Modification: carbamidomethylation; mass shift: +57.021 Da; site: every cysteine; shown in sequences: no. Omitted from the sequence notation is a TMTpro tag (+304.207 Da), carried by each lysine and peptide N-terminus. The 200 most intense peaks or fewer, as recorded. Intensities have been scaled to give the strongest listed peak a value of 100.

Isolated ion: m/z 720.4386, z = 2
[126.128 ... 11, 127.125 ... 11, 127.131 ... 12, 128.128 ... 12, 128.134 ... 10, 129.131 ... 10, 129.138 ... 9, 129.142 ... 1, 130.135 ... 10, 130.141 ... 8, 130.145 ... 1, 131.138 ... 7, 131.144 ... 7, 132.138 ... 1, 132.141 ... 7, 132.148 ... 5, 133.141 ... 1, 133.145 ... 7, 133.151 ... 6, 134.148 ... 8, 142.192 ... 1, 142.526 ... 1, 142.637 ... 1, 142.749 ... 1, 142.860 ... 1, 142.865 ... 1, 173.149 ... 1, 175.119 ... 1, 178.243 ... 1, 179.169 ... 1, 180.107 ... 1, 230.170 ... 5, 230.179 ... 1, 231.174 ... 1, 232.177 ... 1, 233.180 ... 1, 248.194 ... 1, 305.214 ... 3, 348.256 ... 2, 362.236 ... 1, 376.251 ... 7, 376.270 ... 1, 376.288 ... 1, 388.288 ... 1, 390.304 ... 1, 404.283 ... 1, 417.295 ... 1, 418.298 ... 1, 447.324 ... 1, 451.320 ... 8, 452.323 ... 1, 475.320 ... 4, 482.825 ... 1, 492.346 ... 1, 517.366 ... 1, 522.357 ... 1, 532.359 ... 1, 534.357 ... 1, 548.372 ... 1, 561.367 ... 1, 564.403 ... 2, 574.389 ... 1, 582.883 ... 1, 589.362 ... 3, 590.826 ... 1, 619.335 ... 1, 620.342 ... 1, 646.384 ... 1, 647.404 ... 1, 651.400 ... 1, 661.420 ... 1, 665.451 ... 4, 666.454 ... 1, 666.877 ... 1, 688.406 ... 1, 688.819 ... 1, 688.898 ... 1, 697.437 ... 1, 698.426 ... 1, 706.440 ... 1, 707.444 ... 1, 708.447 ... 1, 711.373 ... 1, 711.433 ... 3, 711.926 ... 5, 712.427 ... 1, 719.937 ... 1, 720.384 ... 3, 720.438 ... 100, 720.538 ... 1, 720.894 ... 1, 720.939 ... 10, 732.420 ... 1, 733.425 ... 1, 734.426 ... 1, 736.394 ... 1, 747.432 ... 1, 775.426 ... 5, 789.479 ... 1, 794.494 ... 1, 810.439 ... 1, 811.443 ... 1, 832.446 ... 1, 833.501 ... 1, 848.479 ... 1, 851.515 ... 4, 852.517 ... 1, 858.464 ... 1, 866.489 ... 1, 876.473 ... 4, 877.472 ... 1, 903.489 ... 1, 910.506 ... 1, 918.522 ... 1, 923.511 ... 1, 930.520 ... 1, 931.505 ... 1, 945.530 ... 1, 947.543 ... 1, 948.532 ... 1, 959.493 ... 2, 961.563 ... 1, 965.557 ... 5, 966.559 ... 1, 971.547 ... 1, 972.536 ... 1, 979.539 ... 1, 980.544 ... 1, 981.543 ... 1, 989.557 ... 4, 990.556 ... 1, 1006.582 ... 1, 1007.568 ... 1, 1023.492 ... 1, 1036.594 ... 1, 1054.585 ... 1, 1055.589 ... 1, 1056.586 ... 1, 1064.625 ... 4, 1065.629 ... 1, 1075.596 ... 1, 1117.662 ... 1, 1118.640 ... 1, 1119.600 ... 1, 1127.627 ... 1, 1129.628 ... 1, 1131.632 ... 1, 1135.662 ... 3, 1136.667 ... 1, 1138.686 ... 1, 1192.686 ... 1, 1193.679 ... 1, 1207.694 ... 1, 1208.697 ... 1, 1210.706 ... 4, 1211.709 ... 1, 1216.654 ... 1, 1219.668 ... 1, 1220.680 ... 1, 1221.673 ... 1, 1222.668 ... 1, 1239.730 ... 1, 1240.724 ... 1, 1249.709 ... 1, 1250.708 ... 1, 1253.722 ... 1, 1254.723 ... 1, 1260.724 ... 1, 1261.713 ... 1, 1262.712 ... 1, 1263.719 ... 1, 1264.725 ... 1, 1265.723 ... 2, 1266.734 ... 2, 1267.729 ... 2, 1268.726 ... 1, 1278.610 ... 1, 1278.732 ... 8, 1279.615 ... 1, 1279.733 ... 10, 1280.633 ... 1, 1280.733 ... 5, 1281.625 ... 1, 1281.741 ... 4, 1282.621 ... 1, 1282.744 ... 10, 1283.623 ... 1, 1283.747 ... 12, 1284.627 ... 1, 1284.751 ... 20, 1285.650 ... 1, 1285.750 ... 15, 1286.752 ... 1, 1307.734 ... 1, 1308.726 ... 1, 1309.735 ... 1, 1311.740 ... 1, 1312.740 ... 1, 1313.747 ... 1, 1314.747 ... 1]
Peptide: AVNGETLK 0.99
Molecular formula: C51[13C]14H112N12[15N]4O19; Precursor mass error: -1.0 ppm; Bond coverage: 7 of 7; Source protein: Centrosomal protein of 170 kDa (CEP170, Q5SW79); Taxon: Homo sapiens; Observed mass: 1438.863 Da
Interpreted peaks:
ion	m/z
y1	451.320
y2	564.403
y3	665.451
y4	794.494
y5	851.515
y6	965.557
y7	1064.625
b1	376.251
b2	475.320
b3	589.362
b4	646.384
b5	775.426
b6	876.473
b7	989.557
y5-18	833.501
y6-18	947.543
y6-17	948.532
b6-18	858.464
b7-18	971.547
b7-17	972.536
a1	348.256
a2	447.324
a3	561.367
a5	747.432
a6	848.479
a7	961.563
precursor-18^2	711.433
precursor-17^2	711.926
precursor^2	720.438
cleaved tag	305.214
reporter ion	126.128
reporter ion	127.125
reporter ion	127.131
reporter ion	128.128
reporter ion	128.134
reporter ion	129.131
reporter ion	129.138
reporter ion	129.142
reporter ion	130.135
reporter ion	130.141
reporter ion	130.145
reporter ion	131.138
reporter ion	131.144
reporter ion	132.138
reporter ion	132.141
reporter ion	132.148
reporter ion	133.141
reporter ion	133.145
reporter ion	133.151
reporter ion	134.148
y1 M+1	452.323
y3 M+1	666.454
precursor-17^2 M+1	712.427
precursor^2 M+1	720.939
y5 M+1	852.517
b6 M+1	877.472
y6 M+1	966.559
b7 M+1	990.556
y7 M+1	1065.629

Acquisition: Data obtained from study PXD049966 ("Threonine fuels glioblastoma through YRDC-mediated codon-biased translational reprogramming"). Species sampled: Homo sapiens. The protein sample was treated with trypsin for digestion. Setup: Orbitrap Fusion Lumos, HCD.